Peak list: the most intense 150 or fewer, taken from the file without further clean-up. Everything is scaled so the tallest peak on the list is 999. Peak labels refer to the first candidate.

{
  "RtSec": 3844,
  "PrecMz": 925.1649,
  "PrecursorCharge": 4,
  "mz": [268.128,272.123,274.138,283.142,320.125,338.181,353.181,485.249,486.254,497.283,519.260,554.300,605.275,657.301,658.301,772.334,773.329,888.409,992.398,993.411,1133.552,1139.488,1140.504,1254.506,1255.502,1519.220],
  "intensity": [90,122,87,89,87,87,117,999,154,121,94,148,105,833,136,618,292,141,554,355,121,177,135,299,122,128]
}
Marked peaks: none
ID: unassigned
Precursor neutral mass: 3696.630 Da

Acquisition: The study examines how intrinsic aging and photoaging change the proteomic composition of the human dermal extracellular matrix. Skin from six donors in two groups (likely young and aged) was sampled at the hip, the inner arm (sun-protected) and the forearm (sun-exposed). Each sample was split into sequential cellular, soluble ECM and insoluble ECM fractions, which were analysed separately. Experimental condition: organism: Homo sapiens; material: skin, hip; extract: insoluble ECM fraction (CNBr digest). Digestion was done with trypsin. For these measurements the instrument was LTQ Orbitrap Velos.